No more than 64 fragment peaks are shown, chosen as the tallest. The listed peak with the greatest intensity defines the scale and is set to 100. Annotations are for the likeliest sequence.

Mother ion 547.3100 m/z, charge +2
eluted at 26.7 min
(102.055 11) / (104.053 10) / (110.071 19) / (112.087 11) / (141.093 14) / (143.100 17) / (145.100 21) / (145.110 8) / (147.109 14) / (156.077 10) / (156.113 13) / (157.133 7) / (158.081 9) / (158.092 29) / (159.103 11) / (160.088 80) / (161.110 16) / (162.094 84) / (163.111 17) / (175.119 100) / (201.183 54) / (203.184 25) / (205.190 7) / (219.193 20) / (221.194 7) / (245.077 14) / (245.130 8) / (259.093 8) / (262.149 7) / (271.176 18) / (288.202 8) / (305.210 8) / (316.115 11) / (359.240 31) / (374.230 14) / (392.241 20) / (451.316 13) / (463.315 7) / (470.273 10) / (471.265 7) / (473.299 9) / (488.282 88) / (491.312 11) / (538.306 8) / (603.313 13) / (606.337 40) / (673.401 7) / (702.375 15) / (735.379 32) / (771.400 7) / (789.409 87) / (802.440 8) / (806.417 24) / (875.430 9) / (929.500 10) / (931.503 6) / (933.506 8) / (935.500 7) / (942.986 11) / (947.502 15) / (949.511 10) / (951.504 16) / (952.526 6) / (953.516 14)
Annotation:
  175.119 y1 +R
  288.202 y2 +L
  359.240 y3 +A
  488.282 y4 +E
  603.313 y5 +D
  702.375 y6 +V
  392.241 b1 +(itraq8)-S
  491.312 b2 +V
  606.337 b3 +D
  735.379 b4 +E
  806.417 b5 +A
  158.092 y1-NH3
  271.176 y2-NH3
  470.273 y4-H2O
  473.299 b2-H2O
  463.315 a2
  538.306 precursor-H2O(2+)
  316.115 DEA internal
  102.055 Imm-E
  112.087 Imm-R-NH3
  305.210 cleaved tag
Interpretation: (itraq8)-SVDEALR
Conf.: 0.99
Modifications: an iTRAQ 8-plex tag on the N-terminus | Chemical formula: C39[13C]7H80N13[15N]O16 | Monoisotopic mass: 1092.6082 Da | Explained intensity: 40% | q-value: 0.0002 | Neutral mass: 1092.605 Da | Order taken from the database: none

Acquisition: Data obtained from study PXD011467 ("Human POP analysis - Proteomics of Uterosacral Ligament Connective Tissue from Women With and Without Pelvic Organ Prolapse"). Species sampled: Homo sapiens. Cleavage enzyme: trypsin. What were the spectra measured on? Q Exactive.